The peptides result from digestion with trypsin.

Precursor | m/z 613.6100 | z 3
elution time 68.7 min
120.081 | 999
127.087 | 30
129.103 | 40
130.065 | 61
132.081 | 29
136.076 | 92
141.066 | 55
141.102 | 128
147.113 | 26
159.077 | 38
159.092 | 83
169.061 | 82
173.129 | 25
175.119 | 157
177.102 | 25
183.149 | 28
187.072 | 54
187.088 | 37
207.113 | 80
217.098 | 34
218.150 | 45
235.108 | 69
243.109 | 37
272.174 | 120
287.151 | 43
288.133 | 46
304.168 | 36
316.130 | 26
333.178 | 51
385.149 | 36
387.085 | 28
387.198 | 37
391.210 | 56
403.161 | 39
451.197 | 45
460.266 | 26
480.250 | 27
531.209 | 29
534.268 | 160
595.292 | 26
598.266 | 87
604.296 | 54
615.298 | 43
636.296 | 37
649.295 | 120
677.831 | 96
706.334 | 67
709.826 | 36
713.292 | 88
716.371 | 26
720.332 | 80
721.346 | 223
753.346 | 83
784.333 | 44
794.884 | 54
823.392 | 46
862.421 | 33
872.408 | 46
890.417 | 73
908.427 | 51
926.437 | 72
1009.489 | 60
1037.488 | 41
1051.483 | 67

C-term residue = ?
Arginine (R).

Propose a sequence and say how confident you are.
EGFSFRPSFADFM[Oxidation]ER
Probability: 99%

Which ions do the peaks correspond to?
175.119 y1, 451.197 y3, 598.266 y4, 713.292 y5, 784.333 y6, 636.296 y10^2, 709.826 y11^2, 753.346 y12^2, 187.072 b2, 908.427 b8, 387.198 y3-CH4SO, 217.098 y3-H2O^2, 534.268 y4-CH4SO, 649.295 y5-CH4SO, 720.332 y6-CH4SO, 1051.483 y9-CH4SO, 604.296 y10-CH4SO^2, 677.831 y11-CH4SO^2, 721.346 y12-CH4SO^2, 169.061 b2-H2O, 316.130 b3-H2O, 403.161 b4-H2O, 706.334 b6-H2O, 890.417 b8-H2O, 1037.488 b9-H2O, 159.077 a2, 207.113 int. FS-CO, 235.108 int. FS, 391.210 int. SFR, 120.081 imm. F

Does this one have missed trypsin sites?
None were missed.